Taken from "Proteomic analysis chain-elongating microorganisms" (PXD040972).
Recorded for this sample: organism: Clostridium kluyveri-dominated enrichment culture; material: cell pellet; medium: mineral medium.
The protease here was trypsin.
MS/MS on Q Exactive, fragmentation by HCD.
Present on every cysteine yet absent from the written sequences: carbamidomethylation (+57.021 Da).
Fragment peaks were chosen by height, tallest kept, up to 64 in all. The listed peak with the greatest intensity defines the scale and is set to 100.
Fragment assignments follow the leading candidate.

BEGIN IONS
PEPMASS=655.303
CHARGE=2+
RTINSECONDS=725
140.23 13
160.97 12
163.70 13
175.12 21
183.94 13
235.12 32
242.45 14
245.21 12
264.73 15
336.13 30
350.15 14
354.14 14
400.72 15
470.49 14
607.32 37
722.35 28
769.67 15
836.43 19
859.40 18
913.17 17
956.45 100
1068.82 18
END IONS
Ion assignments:
* 175.12 = y1
* 607.32 = y5
* 722.35 = y6
* 859.40 = y7
* 956.45 = y8
* 354.14 = b3
* 336.13 = b3-H2O
* 235.12 = internal HP
* 350.15 = internal PHD
Best hit: ESHPHDISMTR 0.99
Mods: none | Chemical formula: C53H84N18O19S | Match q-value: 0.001 | Residues whose order the peaks leave open: E1-H3, I7-T10